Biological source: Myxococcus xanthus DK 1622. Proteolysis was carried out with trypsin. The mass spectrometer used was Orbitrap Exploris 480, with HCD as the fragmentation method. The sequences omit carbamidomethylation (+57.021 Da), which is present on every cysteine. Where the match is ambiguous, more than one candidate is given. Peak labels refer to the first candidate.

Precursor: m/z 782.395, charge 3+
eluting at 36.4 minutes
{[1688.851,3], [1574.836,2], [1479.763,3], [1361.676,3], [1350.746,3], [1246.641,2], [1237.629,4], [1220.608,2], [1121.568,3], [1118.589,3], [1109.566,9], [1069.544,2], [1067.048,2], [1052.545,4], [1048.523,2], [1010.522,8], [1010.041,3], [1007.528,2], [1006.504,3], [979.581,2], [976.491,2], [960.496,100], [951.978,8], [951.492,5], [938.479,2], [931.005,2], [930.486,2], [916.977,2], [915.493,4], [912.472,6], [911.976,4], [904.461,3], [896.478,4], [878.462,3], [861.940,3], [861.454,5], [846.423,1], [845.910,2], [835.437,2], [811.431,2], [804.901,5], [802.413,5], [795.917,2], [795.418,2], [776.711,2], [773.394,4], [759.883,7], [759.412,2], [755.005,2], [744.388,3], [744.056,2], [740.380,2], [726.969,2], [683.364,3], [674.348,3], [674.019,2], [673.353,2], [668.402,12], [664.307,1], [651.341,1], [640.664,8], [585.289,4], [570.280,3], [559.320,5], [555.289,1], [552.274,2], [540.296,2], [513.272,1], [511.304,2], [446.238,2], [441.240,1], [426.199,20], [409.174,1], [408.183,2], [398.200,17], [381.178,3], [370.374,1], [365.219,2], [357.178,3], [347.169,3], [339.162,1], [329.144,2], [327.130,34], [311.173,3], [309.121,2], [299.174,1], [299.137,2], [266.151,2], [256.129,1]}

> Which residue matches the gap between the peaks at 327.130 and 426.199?
For a gap of 99.069, the match is valine (V), with residue mass 99.068.

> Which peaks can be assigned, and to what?
347.169 y(3) +DGR
446.238 y(4) +V
559.320 y(5) +I
674.348 y(6) +D
802.413 y(7) +Q
915.493 y(8) +L
1052.545 y(9) +H
1109.566 y(10) +G
555.289 y(10)^2
1237.629 y(11) +Q
1479.763 y(13) +EL
740.380 y(13)^2
804.901 y(14)^2 +E
861.454 y(15)^2 +I
911.976 y(16)^2 +T
960.496 y(17)^2 +P
1010.041 y(18)^2 +V
1067.048 y(19)^2 +N
744.056 y(20)^3 +P
327.130 b(3) +DPN
426.199 b(4) +V
1220.608 y(11)-NH3
951.492 y(17)-H2O^2
951.978 y(17)-NH3^2
309.121 b(3)-H2O
408.183 b(4)-H2O
409.174 b(4)-NH3
1048.523 b(19)-H2O^2
299.137 a(3)
776.711 prec-NH3^3
299.174 int(LQG)
311.173 int(PNV)
357.178 int(LQD)
570.280 int(PTIEE)
683.364 int(PTIEEL)
744.388 y(20)^3 13C
912.472 y(16)^2 13C

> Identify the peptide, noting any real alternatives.
DPNVPTIEELQGHLQDIVDGR (99%)